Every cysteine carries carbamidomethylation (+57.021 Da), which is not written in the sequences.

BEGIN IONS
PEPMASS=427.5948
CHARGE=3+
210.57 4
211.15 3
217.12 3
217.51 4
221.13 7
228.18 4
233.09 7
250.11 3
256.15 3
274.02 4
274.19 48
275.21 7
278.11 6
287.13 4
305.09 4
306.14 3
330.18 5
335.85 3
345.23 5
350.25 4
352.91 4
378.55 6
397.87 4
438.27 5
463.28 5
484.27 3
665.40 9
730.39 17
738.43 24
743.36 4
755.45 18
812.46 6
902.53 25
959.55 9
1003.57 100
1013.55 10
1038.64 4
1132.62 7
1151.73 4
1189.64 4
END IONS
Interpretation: ELEVRVPIVAR
Probability: 0.90
Modified residues: none
Calculated mass: 1279.7612 Da
Intensity explained: 3%
Cleavages seen: 3 of 10
Protein's organism: Saccharomyces cerevisiae
Measured neutral mass: 1279.763 Da
Fragment annotation: 345.23 y3 | 1151.73 y10 | 1038.64 y9

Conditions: The biological source of the sample is Saccharomyces cerevisiae. Recorded for this sample: material: mitochondria. For digestion, trypsin was used. The data come from impact II. Fragment m/z values are singly charged equivalents where a charge could be assigned, and as recorded otherwise.